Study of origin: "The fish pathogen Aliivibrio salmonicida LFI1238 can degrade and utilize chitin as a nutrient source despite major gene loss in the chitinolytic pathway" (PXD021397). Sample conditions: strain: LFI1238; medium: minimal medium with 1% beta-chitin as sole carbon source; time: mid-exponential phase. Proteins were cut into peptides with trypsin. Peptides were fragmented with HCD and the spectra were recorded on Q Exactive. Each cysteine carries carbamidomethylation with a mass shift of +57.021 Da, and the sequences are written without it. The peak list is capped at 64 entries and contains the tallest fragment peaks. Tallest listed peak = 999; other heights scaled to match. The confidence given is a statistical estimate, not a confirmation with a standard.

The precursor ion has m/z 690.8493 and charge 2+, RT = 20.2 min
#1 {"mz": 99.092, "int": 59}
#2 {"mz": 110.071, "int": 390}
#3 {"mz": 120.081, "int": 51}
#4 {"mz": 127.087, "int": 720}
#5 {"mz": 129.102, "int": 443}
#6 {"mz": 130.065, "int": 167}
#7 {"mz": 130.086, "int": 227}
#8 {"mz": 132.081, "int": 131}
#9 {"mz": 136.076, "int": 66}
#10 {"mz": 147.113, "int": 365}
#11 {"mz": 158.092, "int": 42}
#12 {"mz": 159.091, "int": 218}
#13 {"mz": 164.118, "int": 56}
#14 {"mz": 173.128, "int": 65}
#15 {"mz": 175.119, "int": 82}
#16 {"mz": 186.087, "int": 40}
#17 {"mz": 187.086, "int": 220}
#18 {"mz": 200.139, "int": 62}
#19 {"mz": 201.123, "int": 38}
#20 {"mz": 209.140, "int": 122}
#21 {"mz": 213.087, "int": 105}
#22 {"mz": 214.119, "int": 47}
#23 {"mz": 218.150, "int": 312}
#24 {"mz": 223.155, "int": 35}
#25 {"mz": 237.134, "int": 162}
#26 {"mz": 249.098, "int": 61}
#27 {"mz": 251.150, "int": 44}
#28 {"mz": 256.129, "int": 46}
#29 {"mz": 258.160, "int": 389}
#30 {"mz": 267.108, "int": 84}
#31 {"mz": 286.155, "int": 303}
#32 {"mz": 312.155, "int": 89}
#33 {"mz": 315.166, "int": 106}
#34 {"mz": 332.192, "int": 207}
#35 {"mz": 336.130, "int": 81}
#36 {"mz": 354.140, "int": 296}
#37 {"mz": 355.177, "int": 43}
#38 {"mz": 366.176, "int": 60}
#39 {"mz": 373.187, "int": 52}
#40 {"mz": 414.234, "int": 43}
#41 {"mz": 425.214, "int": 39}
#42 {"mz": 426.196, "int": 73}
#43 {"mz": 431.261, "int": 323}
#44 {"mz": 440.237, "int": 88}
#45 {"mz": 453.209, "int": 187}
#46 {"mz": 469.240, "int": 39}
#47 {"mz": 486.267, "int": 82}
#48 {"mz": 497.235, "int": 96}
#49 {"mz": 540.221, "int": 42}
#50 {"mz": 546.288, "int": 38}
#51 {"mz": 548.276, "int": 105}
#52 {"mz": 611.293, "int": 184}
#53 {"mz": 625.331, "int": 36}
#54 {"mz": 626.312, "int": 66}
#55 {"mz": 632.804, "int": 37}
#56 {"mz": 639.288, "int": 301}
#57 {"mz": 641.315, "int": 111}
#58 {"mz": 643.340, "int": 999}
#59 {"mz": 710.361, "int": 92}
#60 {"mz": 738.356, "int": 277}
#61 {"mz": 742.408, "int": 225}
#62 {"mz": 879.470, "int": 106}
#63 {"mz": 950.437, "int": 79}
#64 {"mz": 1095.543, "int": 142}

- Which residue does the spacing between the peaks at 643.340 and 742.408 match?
  They sit 99.068 apart, and that matches valine (V) (residue mass 99.068).

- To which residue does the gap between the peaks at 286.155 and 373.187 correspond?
  The spacing of 87.032 matches serine (S), whose residue mass is 87.032.

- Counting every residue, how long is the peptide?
  12 amino acid residues.

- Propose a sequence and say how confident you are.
  VWSEHVPDVNAK
Certainty: very high, 99%
Could also be: -

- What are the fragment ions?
  y1 147.113
y2 218.150
y3 332.192
y4 431.261
y5 546.288
y6 643.340
y7 742.408
y8 879.470
y8^2 440.237
y10 1095.543
y10^2 548.276
y11^2 641.315
b2 286.155
b3 373.187
b5 639.288
b6 738.356
b8 950.437
y1-H2O 129.102
y1-NH3 130.086
y2-H2O 200.139
y2-NH3 201.123
y3-NH3 315.166
y4-NH3 414.234
y6-H2O 625.331
y6-NH3 626.312
y11-NH3^2 632.804
b3-H2O 355.177
a2 258.160
a5 611.293
a6 710.361
int NA-CO 158.092
int NA 186.087
int HV-CO 209.140
int PD 213.087
int VN 214.119
int HV 237.134
int EH-H2O 249.098
int EH 267.108
int VPD 312.155
int SEH-H2O 336.130
int SEH 354.140
int EHV 366.176
int PDVN 426.196
int SEHV 453.209
int PDVNA 497.235
int WSEH 540.221
Imm-H 110.071
Imm-W 159.091